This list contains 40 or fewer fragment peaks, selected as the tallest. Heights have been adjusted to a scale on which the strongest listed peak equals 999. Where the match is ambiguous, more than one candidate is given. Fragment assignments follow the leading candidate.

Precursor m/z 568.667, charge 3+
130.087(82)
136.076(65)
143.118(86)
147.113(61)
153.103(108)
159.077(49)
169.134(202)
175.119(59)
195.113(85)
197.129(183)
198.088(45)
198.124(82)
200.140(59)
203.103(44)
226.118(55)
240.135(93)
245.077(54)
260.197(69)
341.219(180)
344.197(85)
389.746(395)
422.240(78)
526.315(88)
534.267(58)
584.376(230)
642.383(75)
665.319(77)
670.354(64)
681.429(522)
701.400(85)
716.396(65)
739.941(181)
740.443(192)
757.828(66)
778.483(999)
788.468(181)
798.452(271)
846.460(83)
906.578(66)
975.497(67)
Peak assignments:
y1	147.113
y2	260.197
y6	584.376
y7	681.429
y7^2	341.219
y8	778.483
y8^2	389.746
y9	906.578
y14^2	739.941
y15^2	788.468
b2	226.118
b4	422.240
b6	670.354
y1-17	130.087
a2	198.124
PV-28 internal	169.134
PP internal	195.113
PV internal	197.129
PVF internal	344.197
PVFTQK internal	701.400
y14^2 13C	740.443
Likeliest peptide: [Carbamidomethyl]-APPVFTQKPPPVGALK
Reliability: 85%
Next best: none
Molecular formula: C81H130N20O20
Monoisotopic mass: 1702.9770 Da
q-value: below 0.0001
Organism: Mus musculus
Precursor neutral mass: 1702.979 Da

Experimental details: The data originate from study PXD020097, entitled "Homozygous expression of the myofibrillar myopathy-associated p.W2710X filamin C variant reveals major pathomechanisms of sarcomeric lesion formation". Sample origin: Mus musculus. The sample: material: soleus muscle fiber sarcoplasm, laser-microdissected; extract: tryptic digest. The proteins underwent trypsin digestion. Tandem mass spectra were obtained on Q Exactive.